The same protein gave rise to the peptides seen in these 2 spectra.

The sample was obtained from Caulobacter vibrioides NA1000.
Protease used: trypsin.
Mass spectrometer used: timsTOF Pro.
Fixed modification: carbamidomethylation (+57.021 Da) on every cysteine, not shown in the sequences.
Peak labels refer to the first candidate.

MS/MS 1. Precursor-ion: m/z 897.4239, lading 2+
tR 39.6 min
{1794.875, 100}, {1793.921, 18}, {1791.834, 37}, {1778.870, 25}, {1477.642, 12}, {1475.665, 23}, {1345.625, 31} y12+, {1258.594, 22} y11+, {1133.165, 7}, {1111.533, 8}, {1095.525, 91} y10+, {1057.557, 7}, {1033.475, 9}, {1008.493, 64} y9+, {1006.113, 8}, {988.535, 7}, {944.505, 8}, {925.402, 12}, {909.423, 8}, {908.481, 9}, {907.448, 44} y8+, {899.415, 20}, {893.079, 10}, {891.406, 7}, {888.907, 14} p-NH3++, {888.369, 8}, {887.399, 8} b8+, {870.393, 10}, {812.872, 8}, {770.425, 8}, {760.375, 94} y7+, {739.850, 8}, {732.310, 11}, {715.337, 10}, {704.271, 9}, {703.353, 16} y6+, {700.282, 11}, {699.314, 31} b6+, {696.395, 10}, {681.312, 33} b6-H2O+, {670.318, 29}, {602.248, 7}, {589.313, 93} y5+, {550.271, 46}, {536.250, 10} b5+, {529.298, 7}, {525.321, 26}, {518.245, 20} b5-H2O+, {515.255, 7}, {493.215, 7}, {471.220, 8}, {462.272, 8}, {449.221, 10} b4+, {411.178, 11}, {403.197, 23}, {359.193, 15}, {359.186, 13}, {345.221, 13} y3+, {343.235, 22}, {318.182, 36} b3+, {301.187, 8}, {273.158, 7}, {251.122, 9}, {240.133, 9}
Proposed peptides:
  VAFMSYSTFGNPM[Oxidation]GLR 0.99

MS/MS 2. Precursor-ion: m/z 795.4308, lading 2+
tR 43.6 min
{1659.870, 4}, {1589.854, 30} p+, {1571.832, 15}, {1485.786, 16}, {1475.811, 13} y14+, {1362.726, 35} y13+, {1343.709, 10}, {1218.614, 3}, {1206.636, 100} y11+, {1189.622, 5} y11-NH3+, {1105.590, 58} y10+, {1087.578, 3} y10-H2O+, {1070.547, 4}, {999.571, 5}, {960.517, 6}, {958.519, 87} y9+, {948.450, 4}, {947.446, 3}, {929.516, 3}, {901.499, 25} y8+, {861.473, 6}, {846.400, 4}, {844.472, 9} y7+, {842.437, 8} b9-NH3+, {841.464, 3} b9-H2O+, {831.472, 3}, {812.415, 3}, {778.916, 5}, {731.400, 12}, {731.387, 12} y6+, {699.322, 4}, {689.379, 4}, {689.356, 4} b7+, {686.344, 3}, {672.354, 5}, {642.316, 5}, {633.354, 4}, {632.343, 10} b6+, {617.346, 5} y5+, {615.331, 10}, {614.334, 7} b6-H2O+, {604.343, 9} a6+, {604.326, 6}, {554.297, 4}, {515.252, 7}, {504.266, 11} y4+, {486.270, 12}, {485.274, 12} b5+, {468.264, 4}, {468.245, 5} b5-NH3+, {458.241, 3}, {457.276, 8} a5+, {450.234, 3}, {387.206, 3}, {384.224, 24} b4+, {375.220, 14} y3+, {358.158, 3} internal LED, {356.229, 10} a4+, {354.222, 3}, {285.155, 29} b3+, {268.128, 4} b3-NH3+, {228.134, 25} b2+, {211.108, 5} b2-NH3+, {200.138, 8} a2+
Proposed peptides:
  NIGVTFGGINLEDIK 0.99

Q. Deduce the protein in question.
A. NADP-dependent malic enzyme (CCNA_03663, A0A0H3CFK2).

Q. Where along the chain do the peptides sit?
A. NIGVTFGGINLEDIK (135-149), VAFMSYSTFGNPMGLR (636-651).

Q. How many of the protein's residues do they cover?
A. Sequence coverage: 31/766 residues, 4%.